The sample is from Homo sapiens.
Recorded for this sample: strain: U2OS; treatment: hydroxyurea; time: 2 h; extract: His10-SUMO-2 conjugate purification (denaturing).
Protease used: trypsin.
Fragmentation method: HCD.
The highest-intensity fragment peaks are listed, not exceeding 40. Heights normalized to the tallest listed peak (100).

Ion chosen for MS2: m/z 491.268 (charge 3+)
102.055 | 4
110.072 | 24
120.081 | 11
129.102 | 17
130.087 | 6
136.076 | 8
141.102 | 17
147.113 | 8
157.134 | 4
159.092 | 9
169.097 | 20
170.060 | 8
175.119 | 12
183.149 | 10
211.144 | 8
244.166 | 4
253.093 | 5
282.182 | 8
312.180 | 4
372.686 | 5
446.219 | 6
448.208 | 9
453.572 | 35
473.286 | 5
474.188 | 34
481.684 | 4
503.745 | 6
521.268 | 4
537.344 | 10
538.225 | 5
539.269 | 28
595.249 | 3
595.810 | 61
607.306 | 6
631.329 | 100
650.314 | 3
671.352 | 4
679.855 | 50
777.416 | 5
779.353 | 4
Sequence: LPALAAREEASTSR (confidence 99%)
Formula: C61H106N20O22
Calculated monoisotopic mass: 1470.7791 Da
Intensity explained: 66%
Backbone bonds with an ion: 10 of 13
From protein: ATPase MORC2 (MORC2, Q9Y6X9)
Residues: 653-666
Order not shown by the fragments: A10-S13
Assignments:
102.055: imm. E
141.102: internal PA-CO
169.097: internal PA
175.119: y(1)
183.149: a(2)
211.144: b(2)
282.182: b(3)
453.572: y(13)+++
503.745: y(9)++
521.268: y(5)
537.344: b(6)
539.269: y(10)++
595.810: y(11)++
631.329: y(12)++
650.314: y(6)
679.855: y(13)++
779.353: y(7)